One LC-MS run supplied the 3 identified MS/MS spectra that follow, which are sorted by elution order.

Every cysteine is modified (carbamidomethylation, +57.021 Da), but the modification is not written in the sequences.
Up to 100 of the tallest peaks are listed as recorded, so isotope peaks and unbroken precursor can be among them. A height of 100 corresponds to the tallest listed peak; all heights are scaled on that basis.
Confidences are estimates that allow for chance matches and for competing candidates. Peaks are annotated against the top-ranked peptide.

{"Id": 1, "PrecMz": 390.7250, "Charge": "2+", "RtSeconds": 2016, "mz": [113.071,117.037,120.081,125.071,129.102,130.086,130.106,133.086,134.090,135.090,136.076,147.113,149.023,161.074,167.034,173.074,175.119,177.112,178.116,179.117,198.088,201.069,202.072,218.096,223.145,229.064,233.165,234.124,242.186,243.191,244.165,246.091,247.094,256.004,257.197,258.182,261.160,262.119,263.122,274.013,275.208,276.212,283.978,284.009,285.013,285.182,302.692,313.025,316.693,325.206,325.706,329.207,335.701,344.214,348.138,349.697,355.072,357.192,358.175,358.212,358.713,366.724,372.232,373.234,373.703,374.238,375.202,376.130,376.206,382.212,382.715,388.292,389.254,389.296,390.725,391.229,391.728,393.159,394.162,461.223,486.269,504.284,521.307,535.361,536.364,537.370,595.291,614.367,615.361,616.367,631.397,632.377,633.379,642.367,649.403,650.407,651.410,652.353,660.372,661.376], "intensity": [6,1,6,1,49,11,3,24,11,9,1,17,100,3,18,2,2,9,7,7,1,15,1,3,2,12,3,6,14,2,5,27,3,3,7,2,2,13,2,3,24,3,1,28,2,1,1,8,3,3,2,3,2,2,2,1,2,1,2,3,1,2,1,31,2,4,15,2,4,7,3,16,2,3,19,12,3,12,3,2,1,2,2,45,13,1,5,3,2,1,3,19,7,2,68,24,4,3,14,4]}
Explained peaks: 147.113 is y1 +K, 275.208 is y2 +K, 388.292 is y3 +L, 535.361 is y4 +F, 649.403 is y5 +N, 325.206 is y5^2+, 246.091 is b2 +MN, 393.159 is b3 +F, 129.102 is y1-H2O, 130.086 is y1-NH3, 257.197 is y2-H2O, 258.182 is y2-NH3, 632.377 is y5-NH3, 316.693 is y5-NH3^2+, 229.064 is b2-NH3, 376.130 is b3-NH3, 218.096 is a2, 382.212 is prec-NH3^2+, 390.725 is prec^2+, 375.202 is internal NFL, 389.254 is internal FLK, 120.081 is imm F, 130.106 is y1-H2O M+1, 247.094 is b2 M+1, 276.212 is y2 M+1, 325.706 is y5^2+ M+1, 376.206 is internal NFL M+1, 382.715 is prec-NH3^2+ M+1, 389.296 is y3 M+1, 391.229 is prec^2+ M+1, 391.728 is prec^2+ M+2, 394.162 is b3 M+1, 536.364 is y4 M+1, 537.370 is y4 M+2, 633.379 is y5-NH3 M+1, 650.407 is y5 M+1, 651.410 is y5 M+2
Top candidate: MNFLKK
Match probability: 99%
Alternatives: none close
Mods: none
Explained intensity: 52%
Bonds covered: 5 of 5
Species: Homo sapiens

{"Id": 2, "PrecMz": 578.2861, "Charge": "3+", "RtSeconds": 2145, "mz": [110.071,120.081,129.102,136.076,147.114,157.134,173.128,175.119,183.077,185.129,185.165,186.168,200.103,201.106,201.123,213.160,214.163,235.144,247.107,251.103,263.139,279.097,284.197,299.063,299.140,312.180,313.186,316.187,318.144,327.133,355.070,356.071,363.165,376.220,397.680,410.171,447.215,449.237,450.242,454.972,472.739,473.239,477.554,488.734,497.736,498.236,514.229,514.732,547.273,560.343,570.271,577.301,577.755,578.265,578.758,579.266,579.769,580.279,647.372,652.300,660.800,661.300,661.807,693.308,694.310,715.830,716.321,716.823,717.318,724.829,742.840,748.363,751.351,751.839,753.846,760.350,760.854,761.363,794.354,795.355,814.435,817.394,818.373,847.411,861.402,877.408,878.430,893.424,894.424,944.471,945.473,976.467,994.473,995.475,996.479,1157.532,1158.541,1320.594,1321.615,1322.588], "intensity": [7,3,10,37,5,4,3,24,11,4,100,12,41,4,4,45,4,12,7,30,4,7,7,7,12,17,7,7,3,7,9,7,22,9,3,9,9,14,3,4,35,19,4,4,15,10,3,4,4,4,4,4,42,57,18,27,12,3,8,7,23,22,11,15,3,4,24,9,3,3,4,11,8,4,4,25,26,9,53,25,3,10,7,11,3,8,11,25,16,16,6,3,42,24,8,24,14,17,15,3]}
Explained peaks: 175.119 is y1 +R, 312.180 is y2 +H, 449.237 is y3 +H, 693.308 is y5 +DE, 794.354 is y6 +T, 397.680 is y6^2+, 893.424 is y7 +V, 447.215 is y7^2+, 994.473 is y8 +T, 497.736 is y8^2+, 1157.532 is y9 +Y, 1320.594 is y10 +Y, 660.800 is y10^2+, 724.829 is y11^2+ +Q, 760.350 is y12^2+ +A, 213.160 is b2 +VL, 284.197 is b3 +A, 976.467 is y8-H2O, 488.734 is y8-H2O^2+, 570.271 is y9-H2O^2+, 715.830 is y11-H2O^2+, 716.321 is y11-NH3^2+, 751.351 is y12-H2O^2+, 751.839 is y12-NH3^2+, 185.165 is a2, 157.134 is internal LA-CO, 173.128 is internal TV-CO, 185.129 is internal LA, 200.103 is internal AQ, 201.123 is internal TV, 299.140 is internal YY-CO, 313.186 is internal LAQ, 327.133 is internal YY, 363.165 is internal AQY, 110.071 is imm H, 136.076 is imm Y, 186.168 is a2 M+1, 201.106 is internal AQ M+1, 214.163 is b2 M+1, 450.242 is y3 M+1, 498.236 is y8^2+ M+1, 661.300 is y10^2+ M+1, 661.807 is y10^2+ M+2, 694.310 is y5 M+1, 716.823 is y11-NH3^2+ M+1, 760.854 is y12^2+ M+1, 795.355 is y6 M+1, 894.424 is y7 M+1, 995.475 is y8 M+1, 996.479 is y8 M+2, 1158.541 is y9 M+1
Top candidate: VLAQYYTVTDEHHR picked at isotope +1
Match probability: 90%
Alternatives: none close
Mods: none
Explained intensity: 62%
Bonds covered: 11 of 13
Species: Homo sapiens

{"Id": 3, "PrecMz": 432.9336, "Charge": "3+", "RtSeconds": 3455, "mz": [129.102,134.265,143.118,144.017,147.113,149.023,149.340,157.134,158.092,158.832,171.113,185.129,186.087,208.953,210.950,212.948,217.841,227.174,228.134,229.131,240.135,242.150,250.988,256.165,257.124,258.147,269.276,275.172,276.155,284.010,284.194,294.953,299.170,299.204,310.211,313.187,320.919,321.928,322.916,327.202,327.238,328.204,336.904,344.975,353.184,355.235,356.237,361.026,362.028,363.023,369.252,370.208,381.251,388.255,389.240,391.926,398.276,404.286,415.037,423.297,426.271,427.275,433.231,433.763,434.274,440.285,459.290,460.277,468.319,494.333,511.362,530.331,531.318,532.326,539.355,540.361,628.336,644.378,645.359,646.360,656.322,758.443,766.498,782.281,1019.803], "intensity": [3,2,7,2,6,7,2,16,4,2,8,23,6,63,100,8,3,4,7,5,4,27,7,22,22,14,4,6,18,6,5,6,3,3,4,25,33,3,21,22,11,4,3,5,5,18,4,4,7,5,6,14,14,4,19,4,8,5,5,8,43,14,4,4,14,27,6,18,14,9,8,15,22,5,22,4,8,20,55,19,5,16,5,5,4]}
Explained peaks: 147.113 is y1 +K, 276.155 is y2 +Q[+0.9840], 389.240 is y3 +I, 460.277 is y4 +A, 531.318 is y5 +A, 645.359 is y6 +N, 758.443 is y7 +I, 185.129 is b2 +LA, 256.165 is b3 +A, 355.235 is b4 +V, 426.271 is b5 +A, 539.355 is b6 +L, 129.102 is y1-H2O, 258.147 is y2-H2O, 628.336 is y6-NH3, 157.134 is a2, 327.238 is a4, 398.276 is a5, 511.362 is a6, 242.150 is internal AAV, 257.124 is internal NAA, 299.170 is internal INA, 313.187 is internal AAVA, 370.208 is internal INAA, 356.237 is b4 M+1, 427.275 is b5 M+1, 532.326 is y5 M+1, 540.361 is b6 M+1, 646.360 is y6 M+1
Top candidate: LAAVALINAAIQ[+0.9840]K
Match probability: 90%
Alternatives: LAAVALIN[+0.9840]AAIQK [10%]
Positional isomers that this scan does not fully resolve.
Mods: deamidation on Q12
Explained intensity: 46%
Bonds covered: 11 of 12
Species: Homo sapiens

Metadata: The material is from Homo sapiens. Proteins were proteolysed with trypsin. Fragmentation | HCD.